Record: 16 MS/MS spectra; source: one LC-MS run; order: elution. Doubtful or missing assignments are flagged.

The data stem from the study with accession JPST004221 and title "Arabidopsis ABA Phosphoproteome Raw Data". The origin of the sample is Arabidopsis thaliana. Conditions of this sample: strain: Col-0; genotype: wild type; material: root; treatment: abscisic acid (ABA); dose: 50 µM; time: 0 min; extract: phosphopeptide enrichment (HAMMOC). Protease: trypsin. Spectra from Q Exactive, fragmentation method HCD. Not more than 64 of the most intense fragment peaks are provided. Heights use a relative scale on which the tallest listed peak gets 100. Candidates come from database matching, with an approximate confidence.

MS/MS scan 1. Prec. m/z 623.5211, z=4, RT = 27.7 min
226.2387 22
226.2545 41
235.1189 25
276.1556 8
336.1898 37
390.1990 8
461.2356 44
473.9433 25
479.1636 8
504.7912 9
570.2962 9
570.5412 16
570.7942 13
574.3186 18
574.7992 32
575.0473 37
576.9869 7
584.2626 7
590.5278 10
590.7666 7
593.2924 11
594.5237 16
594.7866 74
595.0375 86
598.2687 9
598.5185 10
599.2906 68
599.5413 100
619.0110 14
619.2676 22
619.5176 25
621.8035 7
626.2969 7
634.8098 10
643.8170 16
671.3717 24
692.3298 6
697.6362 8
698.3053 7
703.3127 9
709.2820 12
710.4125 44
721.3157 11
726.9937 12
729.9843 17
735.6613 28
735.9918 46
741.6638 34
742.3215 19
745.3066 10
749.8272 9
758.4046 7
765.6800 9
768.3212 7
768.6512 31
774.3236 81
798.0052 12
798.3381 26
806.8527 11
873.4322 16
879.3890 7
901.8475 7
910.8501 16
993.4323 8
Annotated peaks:
276.16: y2+
390.20: y3+
461.24: y4+
574.32: y5+
671.37: y6+
336.19: y6++
758.40: y7+
873.43: y8+
749.83: y13++
806.85: y14++
774.32: y20+++
798.01: y21+++
879.39: b8+
993.43: b9+
910.85: b16++
593.29: y11-H3PO4++
643.82: y12-H3PO4++
798.34: y14-NH3++
901.85: b16-H2O++
619.27: precursor-NH3++++
709.28: internal PHETED
619.52: precursor-NH3++++ 13C
Ranking:
1. VAPHETEDNNTS[Phospho]DKDSPIANEK [fairly high]
2. VAPHETEDNNT[Phospho]SDKDSPIANEK [very low]
These differ only in where the modification sits.
Molecular formula: C98H156N29O45P | Precursor error: +0.2 ppm | Intensity explained: 30% | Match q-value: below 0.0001

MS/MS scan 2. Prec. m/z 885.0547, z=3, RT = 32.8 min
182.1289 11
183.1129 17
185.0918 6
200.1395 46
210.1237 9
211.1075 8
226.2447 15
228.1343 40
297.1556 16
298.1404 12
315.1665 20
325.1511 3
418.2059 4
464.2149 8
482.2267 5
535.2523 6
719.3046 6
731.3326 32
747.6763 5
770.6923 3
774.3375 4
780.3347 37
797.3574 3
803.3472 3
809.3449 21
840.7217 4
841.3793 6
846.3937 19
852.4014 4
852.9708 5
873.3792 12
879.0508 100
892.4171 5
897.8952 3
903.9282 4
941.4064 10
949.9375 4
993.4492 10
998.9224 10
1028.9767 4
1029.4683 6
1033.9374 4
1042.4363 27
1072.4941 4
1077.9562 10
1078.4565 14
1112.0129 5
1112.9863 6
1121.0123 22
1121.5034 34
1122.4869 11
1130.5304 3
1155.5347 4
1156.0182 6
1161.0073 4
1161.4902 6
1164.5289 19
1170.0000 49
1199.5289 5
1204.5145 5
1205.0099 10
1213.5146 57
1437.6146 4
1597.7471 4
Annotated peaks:
418.21: y3+
731.33: y6+
1437.61: y12+
719.30: y12++
797.36: y13++
897.90: y15++
941.41: y16++
998.92: y17++
1042.44: y18++
1077.96: y19++
1170.00: y21++
780.33: y21+++
1213.51: y22++
809.34: y22+++
228.13: b2+
315.17: b3+
892.42: y16-H3PO4++
949.94: y17-H3PO4++
993.45: y18-H3PO4++
1028.98: y19-H3PO4++
1072.49: y20-H3PO4++
1121.01: y21-H3PO4++
1161.49: y21-NH3++
1164.53: y22-H3PO4++
1204.51: y22-H2O++
1205.01: y22-NH3++
210.12: b2-H2O+
211.11: b2-NH3+
297.16: b3-H2O+
298.14: b3-NH3+
482.23: b5-NH3+
1199.53: b12-NH3+
200.14: a2+
852.40: precursor-H3PO4+++
879.05: precursor-H2O+++
185.09: internal SP
1078.46: y19++ 13C
Ranking:
1. QVSPSASDSNSRPLNQSS[Phospho]PSEQDR [medium]
2. QVSPSASDSNSRPLNQS[Phospho]SPSEQDR [very low]
These differ only in where the modification sits.
Protein: E3 ubiquitin-protein ligase RHF2A (RHF2A, Q9ZT42) | Protein's organism: Arabidopsis thaliana

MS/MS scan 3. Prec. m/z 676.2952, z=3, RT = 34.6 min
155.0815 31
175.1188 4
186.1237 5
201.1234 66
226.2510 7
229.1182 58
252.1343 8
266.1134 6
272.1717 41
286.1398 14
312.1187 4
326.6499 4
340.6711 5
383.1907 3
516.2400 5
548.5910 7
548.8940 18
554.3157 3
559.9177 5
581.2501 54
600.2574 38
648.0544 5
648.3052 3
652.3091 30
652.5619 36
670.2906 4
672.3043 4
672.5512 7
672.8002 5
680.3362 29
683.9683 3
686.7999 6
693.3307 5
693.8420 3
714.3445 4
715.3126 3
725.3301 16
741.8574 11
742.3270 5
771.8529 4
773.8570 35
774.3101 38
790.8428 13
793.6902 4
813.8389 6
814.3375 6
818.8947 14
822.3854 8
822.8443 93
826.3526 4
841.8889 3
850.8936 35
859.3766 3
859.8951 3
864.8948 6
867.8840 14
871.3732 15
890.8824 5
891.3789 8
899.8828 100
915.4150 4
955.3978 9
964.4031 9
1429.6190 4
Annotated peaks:
175.12: y1+
272.17: y2+
326.65: y5++
822.84: y14++
871.37: y15++
581.25: y15+++
899.88: y16++
600.26: y16+++
964.40: y17++
229.12: b2+
286.14: b3+
383.19: b4+
554.32: y5-H3PO4+
725.33: y13-H3PO4++
773.86: y14-H3PO4++
790.84: y14-CH4SO++
813.84: y14-H2O++
814.34: y14-NH3++
822.39: y15-H3PO4++
850.89: y16-H3PO4++
867.88: y16-CH4SO++
890.88: y16-H2O++
915.42: y17-H3PO4++
955.40: y17-H2O++
201.12: a2+
670.29: precursor-H2O+++
155.08: internal GP
252.13: internal GPP
891.38: y16-H2O++ 13C
Ranking:
1. VEGPPPSYM[Oxidation]QASDGRS[Phospho]PR [fairly high]
Molecular formula: C81H128N25O32PS | Precursor error: +1.1 ppm | Intensity explained: 70% | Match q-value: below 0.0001

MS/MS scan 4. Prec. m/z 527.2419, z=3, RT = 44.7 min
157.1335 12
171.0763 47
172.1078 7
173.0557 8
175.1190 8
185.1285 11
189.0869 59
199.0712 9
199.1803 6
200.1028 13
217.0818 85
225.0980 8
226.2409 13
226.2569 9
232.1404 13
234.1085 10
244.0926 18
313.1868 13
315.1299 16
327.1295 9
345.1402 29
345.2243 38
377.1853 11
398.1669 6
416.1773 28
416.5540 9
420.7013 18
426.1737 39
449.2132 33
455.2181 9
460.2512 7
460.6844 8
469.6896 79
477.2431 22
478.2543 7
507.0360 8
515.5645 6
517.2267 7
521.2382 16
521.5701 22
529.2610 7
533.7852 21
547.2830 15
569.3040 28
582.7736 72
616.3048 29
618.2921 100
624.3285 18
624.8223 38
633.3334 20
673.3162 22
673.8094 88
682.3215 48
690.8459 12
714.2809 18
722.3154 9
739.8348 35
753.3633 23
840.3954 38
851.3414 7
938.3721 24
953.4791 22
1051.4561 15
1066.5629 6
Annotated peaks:
175.12: y1+
232.14: y2+
345.22: y3+
460.25: y4+
547.28: y5+
714.28: y6+
851.34: y7+
426.17: y7++
938.37: y8+
469.69: y8++
1051.46: y9+
582.77: y10++
618.29: y11++
682.32: y12++
455.22: y12+++
739.83: y13++
217.08: b2+
345.14: b3+
416.18: b4+
529.26: b5+
616.30: y6-H3PO4+
753.36: y7-H3PO4+
377.19: y7-H3PO4++
840.40: y8-H3PO4+
420.70: y8-H3PO4++
460.68: y8-H2O++
953.48: y9-H3PO4+
477.24: y9-H3PO4++
1066.56: y10-H3PO4+
533.79: y10-H3PO4++
569.30: y11-H3PO4++
633.33: y12-H3PO4++
673.32: y12-H2O++
673.81: y12-NH3++
690.85: y13-H3PO4++
199.07: b2-H2O+
327.13: b3-H2O+
398.17: b4-H2O+
624.33: b6-H2O+
189.09: a2+
521.24: precursor-H2O+++
521.57: precursor-NH3+++
157.13: internal AI-CO
172.11: internal QA-CO
185.13: internal AI
200.10: internal QA
225.10: internal SH
244.09: internal DQ
313.19: internal QAI
315.13: internal DQA
Ranking:
1. TDQAILSHS[Phospho]SDLGR [high]
Molecular formula: C61H103N20O27P | Precursor error: -0.0 ppm | Intensity explained: 86% | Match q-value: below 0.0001

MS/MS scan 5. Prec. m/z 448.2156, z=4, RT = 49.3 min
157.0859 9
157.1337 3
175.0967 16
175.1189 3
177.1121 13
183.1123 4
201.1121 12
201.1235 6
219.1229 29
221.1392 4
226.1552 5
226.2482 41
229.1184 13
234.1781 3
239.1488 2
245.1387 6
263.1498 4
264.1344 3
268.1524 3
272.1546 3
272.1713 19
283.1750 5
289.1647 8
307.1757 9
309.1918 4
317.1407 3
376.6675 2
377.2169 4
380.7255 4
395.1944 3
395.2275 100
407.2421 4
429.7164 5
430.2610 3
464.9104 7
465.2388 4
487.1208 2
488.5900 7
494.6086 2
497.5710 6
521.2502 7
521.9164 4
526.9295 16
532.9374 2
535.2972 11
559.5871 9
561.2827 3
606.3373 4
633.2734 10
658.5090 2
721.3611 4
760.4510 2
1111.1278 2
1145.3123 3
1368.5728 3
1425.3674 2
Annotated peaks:
175.12: y1+
272.17: y2+
633.27: y5+
317.14: y5++
429.72: y7++
497.57: y12+++
521.25: y13+++
559.59: y14+++
229.12: b2+
760.45: y7-H3PO4+
380.73: y7-H3PO4++
535.30: b5-H2O+
268.15: b5-H2O++
201.12: a2+
Ranking:
1. LDAPRPTT[Phospho]PKPPS[Phospho]PR [medium]
2. LDAPRPT[Phospho]TPKPPS[Phospho]PR [very low]
These differ only in where the modification sits.

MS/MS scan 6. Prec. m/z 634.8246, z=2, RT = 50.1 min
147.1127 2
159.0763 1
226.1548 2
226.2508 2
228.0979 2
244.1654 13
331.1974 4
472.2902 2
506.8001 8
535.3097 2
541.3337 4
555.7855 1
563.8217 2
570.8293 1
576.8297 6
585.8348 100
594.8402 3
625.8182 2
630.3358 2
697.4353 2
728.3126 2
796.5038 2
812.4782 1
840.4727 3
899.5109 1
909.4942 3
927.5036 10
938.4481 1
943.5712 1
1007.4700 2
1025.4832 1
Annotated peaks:
147.11: y1+
244.17: y2+
331.20: y3+
541.33: y5+
697.44: y6+
796.50: y7+
943.57: y8+
472.29: y8++
555.79: y9++
159.08: b2+
728.31: b6+
938.45: b8+
1025.48: b9+
226.15: y2-H2O+
506.80: y9-H3PO4++
535.31: y10-H3PO4++
228.10: b3-H3PO4+
630.34: b6-H3PO4+
840.47: b8-H3PO4+
927.50: b9-H3PO4+
1007.47: b9-H2O+
585.83: precursor-H3PO4++
625.82: precursor-H2O++
Ranking:
1. TGS[Phospho]FVRPISPK [high]
Molecular formula: C54H90N15O18P | Precursor error: +1.6 ppm | Intensity explained: 90% | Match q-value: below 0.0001 | Protein: AMP deaminase (AMPD, O80452) | Protein's organism: Arabidopsis thaliana

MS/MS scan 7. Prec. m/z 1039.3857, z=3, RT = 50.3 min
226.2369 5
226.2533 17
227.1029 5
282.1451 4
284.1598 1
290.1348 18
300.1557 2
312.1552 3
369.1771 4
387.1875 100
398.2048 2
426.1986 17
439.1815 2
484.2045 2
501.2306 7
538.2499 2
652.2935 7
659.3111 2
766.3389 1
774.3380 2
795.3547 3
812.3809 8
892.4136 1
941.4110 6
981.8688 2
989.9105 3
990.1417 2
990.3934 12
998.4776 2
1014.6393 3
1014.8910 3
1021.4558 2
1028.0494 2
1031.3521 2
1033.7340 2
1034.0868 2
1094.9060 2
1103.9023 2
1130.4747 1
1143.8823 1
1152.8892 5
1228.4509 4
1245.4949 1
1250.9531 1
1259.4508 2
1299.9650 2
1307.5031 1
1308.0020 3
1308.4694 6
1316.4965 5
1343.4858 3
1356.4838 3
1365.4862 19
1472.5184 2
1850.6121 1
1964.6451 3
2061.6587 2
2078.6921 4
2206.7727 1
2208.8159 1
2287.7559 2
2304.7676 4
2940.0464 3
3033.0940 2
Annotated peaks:
290.13: y3+
387.19: y4+
501.23: y5+
812.38: y8+
659.31: b7+
774.34: b8+
1228.45: b12+
1343.49: b13+
1472.52: b14+
1964.65: b18+
2078.69: b19+
2304.77: b21+
1152.89: b21++
1308.47: b24++
1365.49: b25++
369.18: y4-H2O+
484.20: y5-NH3+
795.35: y8-NH3+
1021.46: y10-NH3+
1130.47: b12-H3PO4+
1245.49: b13-H3PO4+
2061.66: b19-NH3+
2287.76: b21-NH3+
1103.90: b21-H3PO4++
1143.88: b21-H2O++
1316.50: b25-H3PO4++
1356.48: b25-H2O++
227.10: internal PE
282.15: internal PPS
312.16: internal PDV
426.20: internal PDVN
439.18: internal PEPD
538.25: internal PEPDV
652.29: internal PEPDVN
Ranking:
1. GGATTDRDS[Phospho]TGEDEM[Oxidation]DDDNPEPDVNPPSS [medium]
2. GGATTDRDST[Phospho]GEDEM[Oxidation]DDDNPEPDVNPPSS [very low]
These differ only in where the modification sits.

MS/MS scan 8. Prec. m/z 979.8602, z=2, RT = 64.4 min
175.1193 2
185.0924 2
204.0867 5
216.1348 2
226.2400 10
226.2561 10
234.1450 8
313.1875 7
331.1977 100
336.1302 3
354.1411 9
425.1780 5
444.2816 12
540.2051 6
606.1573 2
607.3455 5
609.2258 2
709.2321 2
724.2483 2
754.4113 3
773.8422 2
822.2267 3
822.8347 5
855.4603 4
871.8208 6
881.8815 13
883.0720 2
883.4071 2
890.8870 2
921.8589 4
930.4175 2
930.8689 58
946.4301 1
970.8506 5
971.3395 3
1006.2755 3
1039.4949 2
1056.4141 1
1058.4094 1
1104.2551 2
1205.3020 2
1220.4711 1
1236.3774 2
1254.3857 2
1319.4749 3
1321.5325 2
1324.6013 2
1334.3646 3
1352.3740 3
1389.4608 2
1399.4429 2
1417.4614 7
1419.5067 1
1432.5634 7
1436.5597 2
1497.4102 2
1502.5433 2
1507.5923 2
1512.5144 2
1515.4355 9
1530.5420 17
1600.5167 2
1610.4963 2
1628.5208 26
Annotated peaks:
234.15: y2+
331.20: y3+
444.28: y4+
607.35: y5+
754.41: y6+
855.46: y7+
1419.51: y11+
871.82: y14++
354.14: b3+
425.18: b4+
540.21: b5+
822.23: b7+
1104.26: b9+
1205.30: b10+
1352.37: b11+
1515.44: b12+
1628.52: b13+
216.13: y2-H2O+
313.19: y3-H2O+
1321.53: y11-H3PO4+
1436.56: y12-H3PO4+
1507.59: y13-H3PO4+
822.83: y14-H3PO4++
336.13: b3-H2O+
609.23: b6-H3PO4+
724.25: b7-H3PO4+
1006.28: b9-H3PO4+
1254.39: b11-H3PO4+
1334.36: b11-H2O+
1417.46: b12-H3PO4+
709.23: b12-H3PO4++
1530.54: b13-H3PO4+
1610.50: b13-H2O+
1600.52: a13+
930.87: precursor-H3PO4++
970.85: precursor-H2O++
971.34: precursor-NH3++
185.09: internal PS
Ranking:
1. SEHADS[Phospho]DS[Phospho]DTFYIPSK [high]
Molecular formula: C77H113N19O37P2 | Precursor error: +2.0 ppm | Intensity explained: 80% | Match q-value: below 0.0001

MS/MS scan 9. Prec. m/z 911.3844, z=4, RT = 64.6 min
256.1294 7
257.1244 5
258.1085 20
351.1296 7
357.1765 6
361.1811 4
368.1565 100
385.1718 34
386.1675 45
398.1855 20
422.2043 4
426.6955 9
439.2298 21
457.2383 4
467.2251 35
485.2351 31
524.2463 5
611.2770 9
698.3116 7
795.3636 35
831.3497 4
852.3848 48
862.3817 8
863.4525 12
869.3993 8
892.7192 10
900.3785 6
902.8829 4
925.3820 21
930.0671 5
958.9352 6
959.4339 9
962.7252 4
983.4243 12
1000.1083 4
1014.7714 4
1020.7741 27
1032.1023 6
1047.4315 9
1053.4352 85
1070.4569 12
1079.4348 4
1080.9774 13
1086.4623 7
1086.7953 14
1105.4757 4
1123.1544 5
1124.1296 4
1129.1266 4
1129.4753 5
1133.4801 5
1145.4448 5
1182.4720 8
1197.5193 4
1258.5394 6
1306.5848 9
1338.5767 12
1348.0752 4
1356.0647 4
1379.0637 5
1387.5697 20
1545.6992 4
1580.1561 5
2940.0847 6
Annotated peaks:
361.18: y3+
524.25: y4+
611.28: y5+
698.31: y6+
795.36: y7+
398.19: y7++
852.38: y8+
426.70: y8++
983.42: y9+
1070.46: y10+
1258.54: y12+
1545.70: y15+
958.94: y18++
1080.98: y20++
1387.57: y25++
925.38: y25+++
1053.44: y29+++
1086.46: y30+++
258.11: b2+
386.17: b3+
485.24: b4+
869.40: b8+
1338.58: y25-H3PO4++
1379.06: y25-NH3++
368.16: b3-H2O+
467.23: b4-H2O+
457.24: a4+
256.13: internal PSA
257.12: internal QQ
385.17: internal PSAE
959.43: y18++ 13C
1086.80: y30+++ 13C
Ranking:
1. EQQVPSAEPGEYS[Phospho]PM[Oxidation]PHHSSLSTSMGPSSYEGR [fairly high]
Molecular formula: C149H225N42O59PS2 | Precursor error: +0.2 ppm | Intensity explained: 75%

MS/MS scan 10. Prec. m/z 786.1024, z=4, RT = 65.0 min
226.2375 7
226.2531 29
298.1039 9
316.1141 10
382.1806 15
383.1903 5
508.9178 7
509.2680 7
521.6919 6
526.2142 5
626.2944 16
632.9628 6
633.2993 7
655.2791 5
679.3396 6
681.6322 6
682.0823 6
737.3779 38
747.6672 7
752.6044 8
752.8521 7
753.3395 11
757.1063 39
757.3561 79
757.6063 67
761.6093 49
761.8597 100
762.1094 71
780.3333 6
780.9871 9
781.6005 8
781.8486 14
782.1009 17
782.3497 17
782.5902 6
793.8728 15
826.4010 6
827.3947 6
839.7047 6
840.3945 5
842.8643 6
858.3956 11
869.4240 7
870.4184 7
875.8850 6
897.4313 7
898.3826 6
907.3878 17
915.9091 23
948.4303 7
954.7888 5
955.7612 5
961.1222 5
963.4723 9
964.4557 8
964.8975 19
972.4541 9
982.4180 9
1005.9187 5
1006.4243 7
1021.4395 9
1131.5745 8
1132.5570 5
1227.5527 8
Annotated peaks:
626.29: y5+
382.18: y6++
963.47: y8+
508.92: y13+++
827.39: y14++
632.96: y16+++
1005.92: b17++
761.61: precursor-H3PO4++++
781.60: precursor-H2O++++
781.85: precursor-NH3++++
633.30: y16+++ 13C
761.86: precursor-H3PO4++++ 13C
762.11: precursor-H3PO4++++ 13C2
782.10: precursor-NH3++++ 13C
782.35: precursor-NH3++++ 13C2
1006.42: b17++ 13C
Ranking:
1. YS[Phospho]SLRAPSSSEGWEHQQPATVHGYQMK [very low]
2. YSS[Phospho]LRAPSSSEGWEHQQPATVHGYQMK [very low]
3. YSSLRAPS[Phospho]SSEGWEHQQPATVHGYQMK [very low]
4. YSSLRAPSS[Phospho]SEGWEHQQPATVHGYQMK [very low]
These differ only in where the modification sits.

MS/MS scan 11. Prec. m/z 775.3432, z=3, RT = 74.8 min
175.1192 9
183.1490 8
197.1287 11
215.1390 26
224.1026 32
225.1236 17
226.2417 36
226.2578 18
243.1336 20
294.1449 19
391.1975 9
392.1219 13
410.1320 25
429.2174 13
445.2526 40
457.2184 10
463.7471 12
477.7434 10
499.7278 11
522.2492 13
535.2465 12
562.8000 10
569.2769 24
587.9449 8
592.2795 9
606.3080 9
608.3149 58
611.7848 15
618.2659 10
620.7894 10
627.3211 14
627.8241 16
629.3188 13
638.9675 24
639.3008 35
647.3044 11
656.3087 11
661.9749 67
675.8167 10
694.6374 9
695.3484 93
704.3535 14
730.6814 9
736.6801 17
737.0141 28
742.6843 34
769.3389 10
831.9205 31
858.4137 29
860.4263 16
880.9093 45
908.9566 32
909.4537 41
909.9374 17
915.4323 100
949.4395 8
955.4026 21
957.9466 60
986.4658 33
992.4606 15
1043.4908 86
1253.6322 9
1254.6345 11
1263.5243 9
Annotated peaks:
175.12: y1+
445.25: y4+
608.31: y5+
695.35: y6+
858.41: y7+
915.43: y8+
986.47: y9+
1043.49: y10+
522.25: y10++
1253.63: y12+
627.32: y12++
880.91: y16++
957.95: y18++
638.97: y18+++
694.64: y19+++
243.13: b2+
410.13: b3+
831.92: y16-H3PO4++
860.43: y17-H3PO4++
908.96: y18-H3PO4++
949.44: y18-NH3++
992.46: y19-H3PO4++
225.12: b2-H2O+
392.12: b3-H2O+
1263.52: b11-H2O+
592.28: b11-H3PO4++
620.79: b12-H3PO4++
656.31: b13-H3PO4++
215.14: a2+
742.68: precursor-H3PO4+++
769.34: precursor-H2O+++
627.82: y12++ 13C
639.30: y18+++ 13C
909.45: y18-H3PO4++ 13C
1254.63: y12+ 13C
Ranking:
1. ELS[Phospho]PGPSRS[Phospho]PLGAGYSYGVNR [medium]
2. ELS[Phospho]PGPS[Phospho]RSPLGAGYSYGVNR [very low]
These differ only in where the modification sits.

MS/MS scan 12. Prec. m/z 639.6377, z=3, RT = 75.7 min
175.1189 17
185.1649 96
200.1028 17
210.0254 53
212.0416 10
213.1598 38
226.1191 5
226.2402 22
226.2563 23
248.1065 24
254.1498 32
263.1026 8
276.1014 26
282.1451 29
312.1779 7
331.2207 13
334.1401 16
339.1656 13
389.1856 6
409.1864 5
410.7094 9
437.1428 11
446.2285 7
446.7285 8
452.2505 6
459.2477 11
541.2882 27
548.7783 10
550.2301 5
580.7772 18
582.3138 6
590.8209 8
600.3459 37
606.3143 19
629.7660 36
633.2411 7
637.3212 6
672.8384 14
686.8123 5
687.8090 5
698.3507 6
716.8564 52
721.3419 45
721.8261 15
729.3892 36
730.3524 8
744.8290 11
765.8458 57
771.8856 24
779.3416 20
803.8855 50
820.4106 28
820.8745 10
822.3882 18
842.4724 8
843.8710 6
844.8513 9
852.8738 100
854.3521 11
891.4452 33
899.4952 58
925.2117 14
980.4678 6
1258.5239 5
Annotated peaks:
175.12: y1+
331.22: y2+
1258.52: y10+
629.77: y10++
721.83: y12++
779.34: y13++
852.87: y14++
213.16: b2+
580.78: y10-H3PO4++
637.32: y11-H3PO4++
672.84: y12-H3PO4++
730.35: y13-H3PO4++
803.89: y14-H3PO4++
820.87: y14-CH4SO++
843.87: y14-H2O++
185.16: a2+
334.14: internal FDA
Ranking:
1. VIFDALPTS[Phospho]QATM[Oxidation]DRR [very low]
2. VIFDALPTSQAT[Phospho]M[Oxidation]DRR [very low]
3. VIFDALPT[Phospho]SQATM[Oxidation]DRR [very low]
These differ only in where the modification sits.

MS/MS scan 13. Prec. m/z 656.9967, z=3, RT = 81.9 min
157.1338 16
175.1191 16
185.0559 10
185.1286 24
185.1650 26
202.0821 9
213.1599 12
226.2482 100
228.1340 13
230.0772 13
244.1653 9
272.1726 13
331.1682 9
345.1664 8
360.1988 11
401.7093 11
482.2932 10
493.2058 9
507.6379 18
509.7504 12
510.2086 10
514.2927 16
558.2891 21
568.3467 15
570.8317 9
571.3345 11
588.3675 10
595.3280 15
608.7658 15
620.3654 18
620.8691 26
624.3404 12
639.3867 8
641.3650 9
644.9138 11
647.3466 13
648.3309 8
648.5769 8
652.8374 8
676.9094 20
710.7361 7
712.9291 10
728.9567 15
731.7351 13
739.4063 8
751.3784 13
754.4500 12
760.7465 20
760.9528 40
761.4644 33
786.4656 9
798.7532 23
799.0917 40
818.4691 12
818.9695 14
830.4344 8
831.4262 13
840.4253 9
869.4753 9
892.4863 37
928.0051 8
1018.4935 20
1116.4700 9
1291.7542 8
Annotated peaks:
175.12: y1+
360.20: y3+
647.35: y6+
1116.47: y11+
213.16: b2+
641.37: b7+
754.45: b8+
1018.49: y11-H3PO4+
509.75: y11-H3PO4++
185.17: a2+
624.34: precursor-H3PO4+++
Ranking:
1. LVGGVTNLVSGAS[Phospho]SSTVANR [low]
2. LVGGVTNLVSGASS[Phospho]STVANR [very low]
3. LVGGVTNLVS[Phospho]GASSSTVANR [very low]
These differ only in where the modification sits.

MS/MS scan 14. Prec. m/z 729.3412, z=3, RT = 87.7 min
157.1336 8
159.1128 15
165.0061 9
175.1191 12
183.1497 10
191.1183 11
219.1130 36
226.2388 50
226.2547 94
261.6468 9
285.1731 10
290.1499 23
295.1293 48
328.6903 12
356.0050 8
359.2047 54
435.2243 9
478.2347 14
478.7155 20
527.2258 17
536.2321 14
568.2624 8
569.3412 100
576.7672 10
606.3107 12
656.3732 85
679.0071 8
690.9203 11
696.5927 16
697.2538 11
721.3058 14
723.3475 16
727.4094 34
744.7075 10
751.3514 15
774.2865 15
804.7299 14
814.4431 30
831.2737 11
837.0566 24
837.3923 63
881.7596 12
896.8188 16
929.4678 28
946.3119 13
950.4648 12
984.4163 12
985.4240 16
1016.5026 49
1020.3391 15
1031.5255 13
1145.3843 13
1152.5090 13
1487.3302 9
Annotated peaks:
175.12: y1+
359.20: y3+
569.34: y5+
285.17: y5++
656.37: y6+
328.69: y6++
727.41: y7+
814.44: y8+
929.47: y9+
1016.50: y10+
774.29: b6+
984.42: b8+
536.23: b9++
527.23: b9-H2O++
1152.51: b10-H2O+
721.31: b13-H2O++
723.35: precursor-H2O+++
Ranking:
1. TS[Phospho]SFRDPLSVSDSASPIPSR [low]
2. TSS[Phospho]FRDPLSVSDSASPIPSR [very low]
3. T[Phospho]SSFRDPLSVSDSASPIPSR [very low]
These differ only in where the modification sits.

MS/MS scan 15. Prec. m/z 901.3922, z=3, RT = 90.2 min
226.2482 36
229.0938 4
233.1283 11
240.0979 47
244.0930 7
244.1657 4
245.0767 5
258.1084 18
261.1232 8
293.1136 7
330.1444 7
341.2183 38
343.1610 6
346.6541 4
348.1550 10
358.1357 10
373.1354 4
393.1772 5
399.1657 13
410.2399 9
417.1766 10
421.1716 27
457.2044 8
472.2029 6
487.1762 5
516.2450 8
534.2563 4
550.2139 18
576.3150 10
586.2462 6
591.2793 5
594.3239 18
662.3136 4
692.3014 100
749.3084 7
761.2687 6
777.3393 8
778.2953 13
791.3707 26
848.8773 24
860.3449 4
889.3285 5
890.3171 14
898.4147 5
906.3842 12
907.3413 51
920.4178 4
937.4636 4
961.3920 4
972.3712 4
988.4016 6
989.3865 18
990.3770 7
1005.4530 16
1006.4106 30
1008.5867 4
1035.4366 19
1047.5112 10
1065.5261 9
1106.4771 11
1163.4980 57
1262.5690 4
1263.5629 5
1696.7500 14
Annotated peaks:
244.17: y2+
341.22: y3+
692.30: y6+
346.65: y6++
791.37: y7+
920.42: y8+
1035.44: y9+
1106.48: y10+
1163.50: y11+
1262.57: y12+
1696.75: y16+
848.88: y16++
898.41: y17++
258.11: b2+
421.17: b3+
550.21: b4+
778.30: b6+
907.34: b7+
1006.41: b8+
410.24: y4-H3PO4+
594.32: y6-H3PO4+
937.46: y9-H3PO4+
1065.53: y11-H3PO4+
240.10: b2-H2O+
761.27: b6-NH3+
889.33: b7-H2O+
890.32: b7-NH3+
988.40: b8-H2O+
989.39: b8-NH3+
393.18: a3+
229.09: internal NN
233.13: internal PY-CO
244.09: internal EN
245.08: internal DE
261.12: internal PY
293.11: internal YE
330.14: internal PYS-H2O
343.16: internal NEV
348.16: internal PYS
358.14: internal ENN
373.14: internal GADE
457.20: internal NNEV
487.18: internal ENNE
534.26: internal PYSSV
591.28: internal PYSSVG
1263.56: y12+ 13C
Ranking:
1. [Acetyl]-SQYENNEVPYSSVGADEVPSS[Phospho]PPK [fairly high]
Molecular formula: C113H169N28O47P | Precursor error: +4.3 ppm | Intensity explained: 81% | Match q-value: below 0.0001 | Protein: Probable polyamine transporter At1g31830 (At1g31830, Q9C6S5) | Protein's organism: Arabidopsis thaliana

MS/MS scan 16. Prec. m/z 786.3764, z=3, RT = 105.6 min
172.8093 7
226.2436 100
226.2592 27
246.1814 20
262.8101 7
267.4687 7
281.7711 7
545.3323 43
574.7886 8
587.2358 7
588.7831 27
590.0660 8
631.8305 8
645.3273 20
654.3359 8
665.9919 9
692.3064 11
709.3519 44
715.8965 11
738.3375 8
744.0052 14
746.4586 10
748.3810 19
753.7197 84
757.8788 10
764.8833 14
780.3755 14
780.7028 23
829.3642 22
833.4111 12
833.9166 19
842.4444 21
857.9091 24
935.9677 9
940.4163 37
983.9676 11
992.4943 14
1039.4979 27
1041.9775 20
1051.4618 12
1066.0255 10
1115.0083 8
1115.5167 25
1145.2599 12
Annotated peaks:
246.18: y2+
545.33: y5+
940.42: y8+
764.88: y13++
833.41: y14++
983.97: y16++
1115.01: y18++
692.31: b5+
829.36: b6+
1039.50: b8+
588.78: b9++
645.33: b10++
709.35: b11++
757.88: b12++
842.44: y8-H3PO4+
1051.46: y9-NH3+
715.90: y13-H3PO4++
992.49: y17-H3PO4++
1066.03: y18-H3PO4++
857.91: b14-H3PO4++
753.72: precursor-H3PO4+++
780.38: precursor-H2O+++
780.70: precursor-NH3+++
833.92: y14++ 13C
Ranking:
1. KFDWDHPLHLQPMS[Phospho]PTTVK [high]
Molecular formula: C105H158N27O31PS | Precursor error: -0.1 ppm | Intensity explained: 63% | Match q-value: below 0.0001